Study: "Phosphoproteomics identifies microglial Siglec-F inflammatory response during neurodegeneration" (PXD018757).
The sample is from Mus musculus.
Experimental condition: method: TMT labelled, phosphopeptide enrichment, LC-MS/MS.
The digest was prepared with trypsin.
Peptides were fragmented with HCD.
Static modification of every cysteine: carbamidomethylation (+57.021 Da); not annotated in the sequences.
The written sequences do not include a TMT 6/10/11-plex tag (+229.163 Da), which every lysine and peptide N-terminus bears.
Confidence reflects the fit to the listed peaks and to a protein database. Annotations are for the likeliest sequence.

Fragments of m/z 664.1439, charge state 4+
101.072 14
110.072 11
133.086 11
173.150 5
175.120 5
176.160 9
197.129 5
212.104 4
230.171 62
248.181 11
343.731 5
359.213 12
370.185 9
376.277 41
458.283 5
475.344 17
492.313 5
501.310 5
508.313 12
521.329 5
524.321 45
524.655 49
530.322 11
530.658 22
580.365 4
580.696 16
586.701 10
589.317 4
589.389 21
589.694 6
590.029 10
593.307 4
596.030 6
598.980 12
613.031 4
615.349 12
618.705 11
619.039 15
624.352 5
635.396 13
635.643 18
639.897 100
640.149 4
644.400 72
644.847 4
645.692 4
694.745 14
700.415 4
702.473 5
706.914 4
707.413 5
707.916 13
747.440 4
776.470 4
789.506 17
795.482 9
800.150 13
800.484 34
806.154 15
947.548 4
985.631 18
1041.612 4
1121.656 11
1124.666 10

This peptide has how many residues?
Residue count: 15.

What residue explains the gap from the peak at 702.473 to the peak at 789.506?
Observed difference: 87.033. Matching residue: serine (S). Residue mass: 87.032.

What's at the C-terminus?
Lysine (K)

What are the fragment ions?
y_1 376.277, y_2 475.344, y_3 589.389, y_4 702.473, y_5 789.506, y_7 985.631, b_1 359.213, b_2 458.283, b_5++ 508.313, b_7+++ 501.310, intact tag 230.171

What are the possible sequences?
EVKAEEKS[+79.9663]PVSINVK
ID confidence: very high

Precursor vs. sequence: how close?
The mass error is +7.2 ppm, as the calculated m/z is 664.1391.